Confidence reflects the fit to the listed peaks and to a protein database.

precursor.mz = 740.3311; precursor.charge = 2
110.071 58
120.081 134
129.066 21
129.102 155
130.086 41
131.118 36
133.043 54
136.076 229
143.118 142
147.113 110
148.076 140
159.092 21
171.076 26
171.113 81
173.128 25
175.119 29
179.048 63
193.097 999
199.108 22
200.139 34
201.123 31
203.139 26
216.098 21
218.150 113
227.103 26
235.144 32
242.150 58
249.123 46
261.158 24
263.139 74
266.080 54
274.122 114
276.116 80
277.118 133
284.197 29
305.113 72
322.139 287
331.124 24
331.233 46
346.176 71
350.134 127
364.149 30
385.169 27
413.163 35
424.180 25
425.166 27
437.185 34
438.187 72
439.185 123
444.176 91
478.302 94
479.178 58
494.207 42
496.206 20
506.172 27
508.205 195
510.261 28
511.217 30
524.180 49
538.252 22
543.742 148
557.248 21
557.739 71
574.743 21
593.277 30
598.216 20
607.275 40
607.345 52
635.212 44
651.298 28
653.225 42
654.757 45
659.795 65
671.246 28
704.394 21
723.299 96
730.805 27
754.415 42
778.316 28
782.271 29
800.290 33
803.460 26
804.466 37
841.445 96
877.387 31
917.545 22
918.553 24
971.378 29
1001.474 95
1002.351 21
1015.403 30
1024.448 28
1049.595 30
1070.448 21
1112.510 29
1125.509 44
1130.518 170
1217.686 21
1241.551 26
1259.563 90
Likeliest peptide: [Carbamidomethyl]-YEEC[Carbamidomethyl]SFEFIAK [fair]
Interpreted peaks: {"147.113": "y1", "218.150": "y2", "331.233": "y3", "478.302": "y4", "607.345": "y5", "754.415": "y6", "841.445": "y7", "1001.474": "y8", "1130.518": "y9", "1259.563": "y10", "350.134": "b2", "479.178": "b3", "1002.351": "b7", "129.102": "y1-H2O", "130.086": "y1-NH3", "200.139": "y2-H2O", "201.123": "y2-NH3", "1112.510": "y9-H2O", "557.248": "y9-NH3 2+", "1241.551": "y10-H2O", "193.097": "a1", "322.139": "a2", "249.123": "internal FE-CO", "261.158": "internal FI", "277.118": "internal FE", "364.149": "internal SFE", "511.217": "internal SFEF", "524.180": "internal EC[Carbamidomethyl]SF", "120.081": "imm(F)", "133.043": "imm(C(cam))", "136.076": "imm(Y)"}

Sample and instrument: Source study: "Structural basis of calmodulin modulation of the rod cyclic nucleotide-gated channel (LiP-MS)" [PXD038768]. Organism: Bos taurus. Experimental condition: material: rod outer segment membranes. Peptides were produced with trypsin as the protease. Recorded with HCD fragmentation (instrument: Orbitrap Exploris 480).